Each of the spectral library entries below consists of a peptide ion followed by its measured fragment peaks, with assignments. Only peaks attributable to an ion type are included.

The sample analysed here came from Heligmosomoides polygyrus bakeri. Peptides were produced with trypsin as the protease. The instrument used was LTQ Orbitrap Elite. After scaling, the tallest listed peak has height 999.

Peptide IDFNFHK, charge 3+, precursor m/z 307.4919
110.070	146	immonium H
120.080	456	immonium F
147.112	89	y1+
201.121	45	a2+
229.116	36	b2+
235.107	999	int(DF-CO)
263.102	82	int(DF)
264.632	14	y4-NH3++
266.160	99	y2-H2O+
273.146	28	y4++
284.169	263	y2+
338.166	52	y5-NH3++
346.679	256	y5++
377.146	37	int(DFN)
395.681	40	y6-NH3++
399.177	125	int(NFH)
404.193	239	y6++
413.228	18	y3-H2O+
431.240	156	y3+
528.257	169	y4-NH3+
545.283	457	y4+
675.328	13	y5-NH3+
692.352	44	y5+
Reliability: 99%

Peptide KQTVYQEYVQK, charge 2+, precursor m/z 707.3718
136.075	253	immonium Y
147.111	368	y1+
228.134	80	int(VQ)
240.135	597	b2-NH3+
257.158	657	b2+
275.171	527	y2+
292.129	64	int(YQ)
329.183	62	int(QTV)
341.182	57	b3-NH3+
358.209	151	b3+
374.237	274	y3+
457.278	209	b4+
492.246	49	int(QTVY)
520.244	89	int(VYQE)
537.305	249	y4+
584.236	45	int(YQEY)
620.335	94	b5+
634.320	227	b10++
643.327	85	y10++
666.349	177	y5+
698.863	863	parent-NH3++
748.398	76	b6+
794.407	213	y6+
877.443	242	b7+
940.446	41	y7-NH3+
957.468	597	y7+
1040.506	298	b8+
1056.538	277	y8+
1111.577	50	a9+
1139.572	435	b9+
1157.584	999	y9+
1250.611	42	b10-NH3+
1267.627	255	b10+
1285.643	381	y10+
Reliability: 99%

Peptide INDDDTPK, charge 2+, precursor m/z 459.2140
147.110	44	y1+
189.087	23	int(DT-CO)
200.139	50	a2+
211.107	67	b2-NH3+
217.081	27	int(DT)
228.134	95	b2+
244.165	356	y2+
450.700	28	parent-NH3++
575.267	98	y5+
672.282	35	y6-H2O+
690.293	428	y6+
787.310	312	y7-NH3+
804.336	999	y7+
Reliability: 99%

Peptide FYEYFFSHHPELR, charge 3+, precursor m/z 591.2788
110.070	59	immonium H
120.080	869	immonium F
136.075	551	immonium Y
175.118	67	y1+
225.097	23	int(SH)
235.106	15	int(FS)
265.118	144	int(YE-CO)
283.143	999	a2+
288.203	192	y2+
293.113	205	int(YE)
311.139	303	b2+
326.182	49	y5++
362.158	20	int(SHH)
394.711	100	y6++
417.246	17	y3+
422.171	32	b3-H2O+
438.226	127	y7++
440.182	143	b3+
456.177	43	int(YEY)
497.269	14	y4-NH3+
502.757	15	y8-H2O++
511.762	240	y8++
514.298	565	y4+
519.237	15	int(FFSH)
542.254	24	y12+++
585.296	383	y9++
603.244	16	b4+
651.357	316	y5+
657.822	26	y10-H2O++
666.828	521	y10++
722.344	291	y11-H2O++
731.349	777	y11++
788.417	125	y6+
803.872	19	y12-H2O++
812.880	372	y12++
875.448	196	y7+
1022.515	148	y8+
1169.582	66	y9+
1332.656	16	y10+
Reliability: 99%

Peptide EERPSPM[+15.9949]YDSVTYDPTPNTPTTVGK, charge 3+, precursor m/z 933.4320
136.075	170	immonium Y
171.112	86	int(PT-CO)
199.107	149	int(PT)
204.133	283	y2+
237.123	74	int(TY-CO)
265.118	53	int(TY)
279.097	69	int(YD)
303.203	64	y3+
313.148	76	int(TPN)
380.146	254	int(TYD)
415.194	120	b3+
448.744	71	y9-H2O++
457.751	509	y9++
499.270	40	y10-H2O++
508.274	66	y10++
523.184	36	int(PM[+15.9949]YD)
547.792	118	y11-H2O++
552.227	46	b9-H2O++
556.801	510	y11++
561.233	118	b9++
581.265	37	b5-H2O+
595.743	199	b10-H2O++
599.279	106	b5+
602.351	256	y6+
604.747	215	b10++
614.316	140	y12++
645.277	131	b11-H2O++
654.282	95	b11++
695.799	287	b12-H2O++
704.806	308	b12++
777.331	77	b13-H2O++
786.336	56	b13++
817.444	46	y8+
825.354	43	b7-H2O+
834.847	87	b14-H2O++
896.481	40	y9-H2O+
914.494	749	y9+
927.426	62	parent-H2O+++
1006.432	83	b8+
1015.543	113	y10+
1094.581	90	y11-H2O+
1112.593	999	y11+
1121.456	137	b9+
1190.477	90	b10-H2O+
1208.484	126	b10+
1227.621	330	y12+
1279.564	52	a11+
1289.554	41	b11-H2O+
1307.556	289	b11+
1390.673	174	y13+
1408.603	118	b12+
1491.734	114	y14+
1571.670	82	b13+
1622.698	55	b14-CH4SO+
1686.691	210	b14+
Reliability: 99%

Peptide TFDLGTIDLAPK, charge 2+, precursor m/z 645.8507
120.080	60	immonium F
147.112	20	y1+
201.123	51	int(DL-CO)
221.128	999	a2+
226.155	28	y2-H2O+
229.118	25	int(DL)
235.108	12	int(FD-CO)
244.165	254	y2+
249.123	252	b2+
263.104	66	int(FD)
315.203	105	y3+
330.165	11	int(TID)
346.140	27	b3-H2O+
364.150	539	b3+
387.188	41	int(DLGT)
428.287	66	y4+
449.240	24	a4+
477.235	15	b4+
516.248	12	b5-H2O+
526.287	12	y5-NH3+
543.314	68	y5+
656.399	60	y6+
757.447	75	y7+
796.459	26	y8-H2O+
814.468	382	y8+
909.546	13	y9-H2O+
927.553	150	y9+
1024.567	41	y10-H2O+
1042.578	378	y10+
Reliability: 99%